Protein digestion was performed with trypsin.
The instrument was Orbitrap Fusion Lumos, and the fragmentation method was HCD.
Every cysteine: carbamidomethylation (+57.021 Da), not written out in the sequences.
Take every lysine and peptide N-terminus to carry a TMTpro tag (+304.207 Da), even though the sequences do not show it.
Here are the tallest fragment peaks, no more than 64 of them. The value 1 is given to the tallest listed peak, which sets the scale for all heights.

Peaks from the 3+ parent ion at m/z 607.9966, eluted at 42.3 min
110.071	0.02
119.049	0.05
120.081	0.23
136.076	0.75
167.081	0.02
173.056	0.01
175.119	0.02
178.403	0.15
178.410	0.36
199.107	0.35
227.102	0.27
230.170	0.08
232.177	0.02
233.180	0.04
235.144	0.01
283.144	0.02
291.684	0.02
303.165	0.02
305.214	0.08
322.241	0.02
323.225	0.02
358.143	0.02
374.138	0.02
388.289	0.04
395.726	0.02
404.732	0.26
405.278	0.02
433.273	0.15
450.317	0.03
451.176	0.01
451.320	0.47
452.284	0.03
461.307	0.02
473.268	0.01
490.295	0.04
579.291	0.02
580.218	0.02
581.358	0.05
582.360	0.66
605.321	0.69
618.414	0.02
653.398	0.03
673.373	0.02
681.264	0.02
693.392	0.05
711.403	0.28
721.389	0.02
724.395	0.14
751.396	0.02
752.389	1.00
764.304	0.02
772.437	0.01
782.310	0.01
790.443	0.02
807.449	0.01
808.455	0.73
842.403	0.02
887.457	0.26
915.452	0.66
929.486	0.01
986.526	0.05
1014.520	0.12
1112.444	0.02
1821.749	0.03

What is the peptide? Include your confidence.
QGDFYVPEMK (0.99)

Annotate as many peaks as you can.
752.389: b4; 136.076: Y immonium; 808.455: y4; 605.321: b3; 915.452: b5; 582.360: y2; 451.320: y1; 199.107: int PE-28; 711.403: y3; 227.102: int PE; 887.457: a5; 404.732: y4^2; 120.081: F immonium; 433.273: b1; 724.395: a4; 1014.520: b6; 305.214: tag ion; 693.392: y3-18; 986.526: a6; 490.295: b2; 358.143: int PEM; 291.684: y2^2; 405.278: a1; 790.443: y4-18; 395.726: y4-18^2; 173.056: int GD; 473.268: b2-17